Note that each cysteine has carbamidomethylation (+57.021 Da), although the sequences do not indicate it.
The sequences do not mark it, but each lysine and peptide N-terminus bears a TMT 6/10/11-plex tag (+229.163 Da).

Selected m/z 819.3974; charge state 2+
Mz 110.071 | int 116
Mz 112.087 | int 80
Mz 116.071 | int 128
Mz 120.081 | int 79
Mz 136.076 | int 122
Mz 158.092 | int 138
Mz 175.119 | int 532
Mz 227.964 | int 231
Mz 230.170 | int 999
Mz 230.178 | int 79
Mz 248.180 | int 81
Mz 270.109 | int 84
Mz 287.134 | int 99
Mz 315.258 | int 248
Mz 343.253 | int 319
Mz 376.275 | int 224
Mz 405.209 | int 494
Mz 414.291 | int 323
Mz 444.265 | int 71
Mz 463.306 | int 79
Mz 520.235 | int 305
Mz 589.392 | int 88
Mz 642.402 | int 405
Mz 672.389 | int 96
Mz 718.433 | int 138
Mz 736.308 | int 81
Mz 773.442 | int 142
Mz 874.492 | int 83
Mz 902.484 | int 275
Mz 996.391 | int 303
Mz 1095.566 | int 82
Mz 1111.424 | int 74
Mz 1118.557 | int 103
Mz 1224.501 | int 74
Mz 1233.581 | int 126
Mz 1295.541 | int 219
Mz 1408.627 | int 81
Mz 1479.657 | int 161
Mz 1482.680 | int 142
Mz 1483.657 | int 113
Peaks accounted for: 112.087: R-NH3 immonium, 158.092: y1-NH3, 175.119: y1, 230.170: cleaved tag, 287.134: y2-NH3, 315.258: a1, 343.253: b1, 405.209: y3, 414.291: b2, 520.235: y4, 642.402: b4, 736.308: y6, 773.442: b5, 874.492: a6, 902.484: b6, 996.391: y8, 1111.424: y9, 1118.557: b8, 1224.501: y10, 1233.581: b9, 1295.541: y11
Match: IALDMETDDTER
Confidence: 0.99
Other possibilities: none
PTMs: only the fixed ones | Theoretical neutral mass: 1636.7817 Da | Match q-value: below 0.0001 | Order not shown by the fragments: T7-D8, T10-E11

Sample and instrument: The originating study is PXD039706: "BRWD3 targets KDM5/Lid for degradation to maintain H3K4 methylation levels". organism=Drosophila melanogaster. Protein digestion was performed with trypsin. MS/MS on Orbitrap Fusion, fragmentation by HCD.